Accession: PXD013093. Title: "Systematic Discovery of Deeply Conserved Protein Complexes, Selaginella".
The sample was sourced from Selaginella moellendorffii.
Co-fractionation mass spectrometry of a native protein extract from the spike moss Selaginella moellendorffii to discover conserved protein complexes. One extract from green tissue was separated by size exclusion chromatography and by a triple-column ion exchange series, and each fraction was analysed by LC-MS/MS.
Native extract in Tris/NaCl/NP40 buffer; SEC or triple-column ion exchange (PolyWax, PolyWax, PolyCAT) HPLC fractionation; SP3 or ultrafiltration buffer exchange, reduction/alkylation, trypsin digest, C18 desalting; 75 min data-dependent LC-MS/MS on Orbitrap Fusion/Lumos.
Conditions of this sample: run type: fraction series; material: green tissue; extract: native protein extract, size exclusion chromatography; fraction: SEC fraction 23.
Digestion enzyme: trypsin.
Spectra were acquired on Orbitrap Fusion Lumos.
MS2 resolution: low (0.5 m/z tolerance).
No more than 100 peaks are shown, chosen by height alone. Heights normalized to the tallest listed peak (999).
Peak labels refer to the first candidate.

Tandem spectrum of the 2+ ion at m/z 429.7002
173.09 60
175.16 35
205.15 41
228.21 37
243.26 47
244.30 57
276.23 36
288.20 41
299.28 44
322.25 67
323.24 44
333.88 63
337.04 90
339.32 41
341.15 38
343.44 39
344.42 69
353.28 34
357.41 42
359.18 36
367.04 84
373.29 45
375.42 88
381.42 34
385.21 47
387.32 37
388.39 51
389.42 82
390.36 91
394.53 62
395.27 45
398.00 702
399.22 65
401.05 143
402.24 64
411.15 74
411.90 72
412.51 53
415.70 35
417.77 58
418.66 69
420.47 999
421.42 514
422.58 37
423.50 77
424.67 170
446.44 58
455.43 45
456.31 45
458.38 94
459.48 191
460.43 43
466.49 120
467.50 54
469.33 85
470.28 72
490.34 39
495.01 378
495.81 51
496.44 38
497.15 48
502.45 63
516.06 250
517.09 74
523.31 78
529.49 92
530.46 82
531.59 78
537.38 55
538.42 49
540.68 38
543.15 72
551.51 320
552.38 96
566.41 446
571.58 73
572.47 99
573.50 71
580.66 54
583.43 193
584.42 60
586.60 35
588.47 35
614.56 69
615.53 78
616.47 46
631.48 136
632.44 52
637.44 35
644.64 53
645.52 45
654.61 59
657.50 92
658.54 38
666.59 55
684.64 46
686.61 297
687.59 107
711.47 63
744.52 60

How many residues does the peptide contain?
7 residues in total.

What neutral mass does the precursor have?
From (m/z − 1.00728) × 2 we get 857.386 Da.

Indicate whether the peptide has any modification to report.
Yes, oxidation on M1.

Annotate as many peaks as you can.
175.16: y1; 205.15: b2; 276.23: b3; 322.25: y2; 390.36: b4; 420.47: precursor-H2O++; 469.33: y3; 537.38: b5; 566.41: y4-NH3; 583.43: y4; 584.42: y4 M+1; 711.47: y6

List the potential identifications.
M[Oxidation]GANFFR
Estimated probability: 99%

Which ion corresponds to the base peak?
The signal at m/z 420.47 corresponds to precursor-H2O++, namely the whole peptide after loss of water.